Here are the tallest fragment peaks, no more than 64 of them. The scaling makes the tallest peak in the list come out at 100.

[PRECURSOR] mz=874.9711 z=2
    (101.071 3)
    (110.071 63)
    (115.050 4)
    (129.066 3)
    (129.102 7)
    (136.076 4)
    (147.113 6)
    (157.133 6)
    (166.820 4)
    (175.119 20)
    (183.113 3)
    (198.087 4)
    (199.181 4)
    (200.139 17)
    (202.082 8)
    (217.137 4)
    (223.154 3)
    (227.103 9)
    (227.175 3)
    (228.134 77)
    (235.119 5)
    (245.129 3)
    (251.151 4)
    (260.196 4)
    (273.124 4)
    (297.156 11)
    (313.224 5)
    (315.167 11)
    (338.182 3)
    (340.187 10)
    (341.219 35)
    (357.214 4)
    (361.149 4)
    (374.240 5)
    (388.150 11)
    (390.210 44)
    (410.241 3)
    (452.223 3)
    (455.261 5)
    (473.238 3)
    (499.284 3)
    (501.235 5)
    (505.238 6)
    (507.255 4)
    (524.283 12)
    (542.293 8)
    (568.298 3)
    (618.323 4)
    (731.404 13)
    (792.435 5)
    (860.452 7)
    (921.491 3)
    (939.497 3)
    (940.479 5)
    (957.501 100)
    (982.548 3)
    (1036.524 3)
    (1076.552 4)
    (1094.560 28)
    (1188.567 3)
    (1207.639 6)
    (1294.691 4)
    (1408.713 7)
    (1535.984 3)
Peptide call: (+43.01)-ALINSLHPELLDTNR
P(correct): 0.99
Matched intensity: 82%
Organism: Homo sapiens
Order taken from the database: T13-N14
Fragment assignments: 110.071 imm H, 115.050 b1, 175.119 y1, 199.181 internal-LI-CO, 200.139 a2, 202.082 internal-NS, 223.154 internal-LH-CO, 227.103 internal-PE, 227.175 internal-LI, 228.134 b2, 235.119 internal-HP, 251.151 internal-LH, 297.156 internal-INS-H2O, 313.224 a3, 315.167 internal-INS, 338.182 internal-SLH, 340.187 internal-PEL, 341.219 b3, 390.210 y3, 452.223 internal-NSLH, 455.261 b4, 505.238 y4, 524.283 b5-H2O, 542.293 b5, 568.298 internal-PELLD, 618.323 y5, 731.404 y6, 792.435 b7, 860.452 y7, 939.497 y8-H2O, 940.479 y8-NH3, 957.501 y8, 1076.552 y9-H2O, 1094.560 y9, 1207.639 y10, 1408.713 y12

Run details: Sampled organism(s): Homo sapiens. The sample: clinical group: histologically normal; time: adult; material: monocytes; extract: basic reversed-phase peptide fractionation; method: basic reversed-phase fractionation, LTQ Orbitrap Velos; fraction: 20. Fragmentation used: HCD.